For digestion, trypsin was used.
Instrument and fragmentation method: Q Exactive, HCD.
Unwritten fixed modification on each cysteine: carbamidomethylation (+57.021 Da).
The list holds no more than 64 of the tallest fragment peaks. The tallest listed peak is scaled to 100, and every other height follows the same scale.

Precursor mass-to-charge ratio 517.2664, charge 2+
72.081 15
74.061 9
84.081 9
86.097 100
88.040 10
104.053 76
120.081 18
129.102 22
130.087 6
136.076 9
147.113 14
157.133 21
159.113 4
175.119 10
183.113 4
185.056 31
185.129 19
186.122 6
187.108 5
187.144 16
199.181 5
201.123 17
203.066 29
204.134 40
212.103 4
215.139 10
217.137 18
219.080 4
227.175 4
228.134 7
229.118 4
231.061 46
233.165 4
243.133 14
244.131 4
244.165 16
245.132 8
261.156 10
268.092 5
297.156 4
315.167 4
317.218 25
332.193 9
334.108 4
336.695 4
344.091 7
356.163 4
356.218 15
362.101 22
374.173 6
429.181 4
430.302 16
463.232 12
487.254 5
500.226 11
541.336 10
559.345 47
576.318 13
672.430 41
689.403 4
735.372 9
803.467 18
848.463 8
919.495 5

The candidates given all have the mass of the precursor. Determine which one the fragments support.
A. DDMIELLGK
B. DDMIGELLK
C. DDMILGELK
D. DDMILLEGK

Answer: A (DDMIELLGK).

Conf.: 0.99
Fragment ions:
- y1, 147.113
- y2, 204.134
- y3, 317.218
- y4, 430.302
- y5, 559.345
- y6, 672.430
- y7, 803.467
- b2, 231.061
- b3, 362.101
- y1-18, 129.102
- y1-17, 130.087
- y2-18, 186.122
- y2-17, 187.108
- y5-18, 541.336
- b3-18, 344.091
- a1, 88.040
- a2, 203.066
- a3, 334.108
- internal LL-28, 199.181
- internal IE-28, 215.139
- internal MI-28, 217.137
- internal LL, 227.175
- internal IE, 243.133
- internal MI, 245.132
- internal MIE-18, 356.163
- internal IEL, 356.218
- internal MIE, 374.173
- imm(K-17), 84.081
- imm(L/I), 86.097
- imm(M), 104.053